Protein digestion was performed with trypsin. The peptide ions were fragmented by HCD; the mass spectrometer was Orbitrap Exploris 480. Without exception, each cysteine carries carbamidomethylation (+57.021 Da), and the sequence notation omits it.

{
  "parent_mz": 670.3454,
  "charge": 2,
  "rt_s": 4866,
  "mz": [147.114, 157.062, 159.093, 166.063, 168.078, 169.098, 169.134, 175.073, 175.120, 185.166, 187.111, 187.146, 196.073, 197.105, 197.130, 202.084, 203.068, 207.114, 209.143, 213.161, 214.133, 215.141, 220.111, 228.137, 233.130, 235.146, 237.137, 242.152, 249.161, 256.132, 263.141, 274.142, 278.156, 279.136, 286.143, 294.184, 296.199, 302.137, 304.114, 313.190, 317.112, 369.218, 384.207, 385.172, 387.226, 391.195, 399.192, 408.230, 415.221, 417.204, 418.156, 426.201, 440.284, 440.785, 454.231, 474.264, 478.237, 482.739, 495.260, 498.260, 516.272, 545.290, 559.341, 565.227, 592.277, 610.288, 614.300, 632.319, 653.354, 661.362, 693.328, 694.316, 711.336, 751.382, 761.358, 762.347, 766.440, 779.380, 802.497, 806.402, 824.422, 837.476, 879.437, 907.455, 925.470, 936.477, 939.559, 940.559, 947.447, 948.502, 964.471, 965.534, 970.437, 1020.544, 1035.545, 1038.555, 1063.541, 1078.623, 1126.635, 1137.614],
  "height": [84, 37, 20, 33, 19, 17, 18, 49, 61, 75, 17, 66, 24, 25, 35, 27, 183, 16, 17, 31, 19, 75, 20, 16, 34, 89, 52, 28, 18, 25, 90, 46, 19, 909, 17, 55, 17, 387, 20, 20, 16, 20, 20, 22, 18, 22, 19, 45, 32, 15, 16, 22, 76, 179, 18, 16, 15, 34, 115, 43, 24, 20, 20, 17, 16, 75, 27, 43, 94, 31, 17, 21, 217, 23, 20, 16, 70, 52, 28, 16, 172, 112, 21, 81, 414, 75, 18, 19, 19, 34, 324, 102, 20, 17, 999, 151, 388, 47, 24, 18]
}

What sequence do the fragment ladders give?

The precursor appears at m/z 670.3454 with charge 2+; its neutral mass is 1338.676 Da.

y series (read from the C-terminus; start 19.018, water plus a proton):
y1 147.114: +128.096 = K
y2 294.184: +147.070 = F
y3 408.230: +114.046 = N
y4 495.260: +87.030 = S
y5 610.288: +115.028 = D
y6 711.336: +101.048 = T
y7 824.422: +113.086 = L/I
y8 925.470: +101.048 = T
y9 1038.555: +113.085 = L/I
y10 1137.614: +99.059 = V
Intact peptide (MH+) less the final y ion: 202.07 = a gap that fits A + M, or D + S (order open)

We read the b series from the N-terminus, starting from a proton (1.007):
b2 203.068: +202.061 = a gap that fits A + M, or D + S (order open)
b3 302.137: +99.069 = V
b4 415.221: +113.084 = L/I
b5 516.272: +101.051 = T

So far the sequence reads <gap 202.061>VLTLTDSNFK, with masses in place of the unread parts. Mass does not tell L from I, so L stands for either.

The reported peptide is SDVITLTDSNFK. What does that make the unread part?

SD weighs 202.059, for the gap of 202.061.
Its calculated mass is 1338.667 Da, and the precursor gives 1338.676.

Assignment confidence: 0.99
Fragment ions: 147.114: y1, 175.073: a2, 203.068: b2, 274.142: a3, 294.184: y2, 302.137: b3, 304.114: int(TDS), 317.112: int(DSN), 387.226: a4, 408.230: y3, 415.221: b4, 417.204: int(LTDS), 454.231: y8-H2O^2+, 478.237: y4-NH3, 495.260: y4, 498.260: b5-H2O, 516.272: b5, 592.277: y5-H2O, 610.288: y5, 693.328: y6-H2O, 694.316: y6-NH3, 711.336: y6, 824.422: y7, 907.455: y8-H2O, 925.470: y8, 1020.544: y9-H2O, 1038.555: y9, 1137.614: y10